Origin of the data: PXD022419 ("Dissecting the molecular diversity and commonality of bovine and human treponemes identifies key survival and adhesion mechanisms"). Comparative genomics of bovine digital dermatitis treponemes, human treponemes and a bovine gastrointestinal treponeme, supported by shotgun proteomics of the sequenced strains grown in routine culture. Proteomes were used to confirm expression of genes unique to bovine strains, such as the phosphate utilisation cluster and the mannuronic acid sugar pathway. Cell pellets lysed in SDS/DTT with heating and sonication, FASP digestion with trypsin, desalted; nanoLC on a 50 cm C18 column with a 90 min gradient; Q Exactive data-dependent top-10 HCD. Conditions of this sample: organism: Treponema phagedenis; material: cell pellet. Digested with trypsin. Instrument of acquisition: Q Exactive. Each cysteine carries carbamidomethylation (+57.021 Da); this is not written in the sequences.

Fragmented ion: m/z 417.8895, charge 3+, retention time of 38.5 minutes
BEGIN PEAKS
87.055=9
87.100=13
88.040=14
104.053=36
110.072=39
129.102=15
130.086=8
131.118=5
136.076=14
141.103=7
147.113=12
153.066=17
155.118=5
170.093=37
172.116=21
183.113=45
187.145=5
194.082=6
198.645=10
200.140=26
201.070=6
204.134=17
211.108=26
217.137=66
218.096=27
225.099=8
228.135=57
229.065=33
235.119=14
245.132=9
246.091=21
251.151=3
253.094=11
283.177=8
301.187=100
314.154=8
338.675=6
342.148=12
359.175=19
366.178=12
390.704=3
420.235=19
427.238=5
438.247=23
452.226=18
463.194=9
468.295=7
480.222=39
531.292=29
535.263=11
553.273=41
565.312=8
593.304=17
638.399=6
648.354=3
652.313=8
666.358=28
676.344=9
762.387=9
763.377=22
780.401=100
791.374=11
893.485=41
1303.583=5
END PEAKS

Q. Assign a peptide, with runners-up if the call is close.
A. LNMINIDHPGK (secure)

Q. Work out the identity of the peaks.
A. immonium N 87.055 | immonium D 88.040 | immonium M 104.053 | immonium H 110.072 | y1-H2O 129.102 | y1-NH3 130.086 | y1 147.113 | a2 200.140 | y2 204.134 | b2-NH3 211.108 | internal MI-CO 217.137 | internal NM-CO 218.096 | internal DH-CO 225.099 | b2 228.135 | internal HP 235.119 | internal MI 245.132 | internal NM 246.091 | internal DH 253.094 | y3-H2O 283.177 | y3 301.187 | b3-NH3 342.148 | b3 359.175 | internal IDH 366.178 | y7^2 390.704 | y4-H2O 420.235 | y4 438.247 | internal NIDH 480.222 | y5-H2O 535.263 | y5 553.273 | y6 666.358 | y7-H2O 762.387 | y7-NH3 763.377 | y7 780.401 | y8 893.485

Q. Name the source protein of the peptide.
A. Lon protease (lon, A0A0B7GSF2, Treponema phagedenis), residues 209 to 219.

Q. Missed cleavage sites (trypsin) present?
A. No site was missed.